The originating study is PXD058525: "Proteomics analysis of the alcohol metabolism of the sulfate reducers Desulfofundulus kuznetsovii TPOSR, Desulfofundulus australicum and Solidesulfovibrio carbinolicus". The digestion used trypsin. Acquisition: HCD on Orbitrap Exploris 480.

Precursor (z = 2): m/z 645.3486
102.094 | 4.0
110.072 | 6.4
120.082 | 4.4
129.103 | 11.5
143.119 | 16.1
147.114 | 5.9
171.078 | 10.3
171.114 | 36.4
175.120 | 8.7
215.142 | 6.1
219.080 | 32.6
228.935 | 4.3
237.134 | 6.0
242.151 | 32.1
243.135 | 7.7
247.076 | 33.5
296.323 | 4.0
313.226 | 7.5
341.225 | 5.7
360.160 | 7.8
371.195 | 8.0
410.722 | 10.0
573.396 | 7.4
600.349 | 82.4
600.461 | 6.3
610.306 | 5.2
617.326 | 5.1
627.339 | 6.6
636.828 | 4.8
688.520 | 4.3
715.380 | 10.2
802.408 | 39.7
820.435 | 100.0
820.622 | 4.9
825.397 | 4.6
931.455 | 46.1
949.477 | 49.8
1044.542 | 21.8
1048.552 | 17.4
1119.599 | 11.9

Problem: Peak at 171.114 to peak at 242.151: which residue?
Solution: Peak-to-peak difference 71.037; matches alanine (A), residue mass 71.037.

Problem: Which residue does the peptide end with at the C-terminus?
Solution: Residue: arginine (R).

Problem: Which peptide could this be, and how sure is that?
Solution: VAAVEPLNGYTR [99%]

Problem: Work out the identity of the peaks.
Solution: 143.119: a(2) | 171.114: b(2) | 175.120: y(1) | 242.151: b(3) | 313.226: a(4) | 341.225: b(4) | 371.195: int. AAVE | 410.722: y(7)^2 | 610.306: y(5) | 636.828: precursor-NH3^2 | 820.435: y(7) | 931.455: y(8)-H2O | 949.477: y(8) | 1048.552: y(9) | 1119.599: y(10)
Likely co-fragmented peptide: DMLESDPQISR, charge 2, m/z 645.81; its peaks: 247.076: b(2) | 360.160: b(3) | 600.349: y(5) | 715.380: y(6) | 802.408: y(7) | 1044.542: y(9)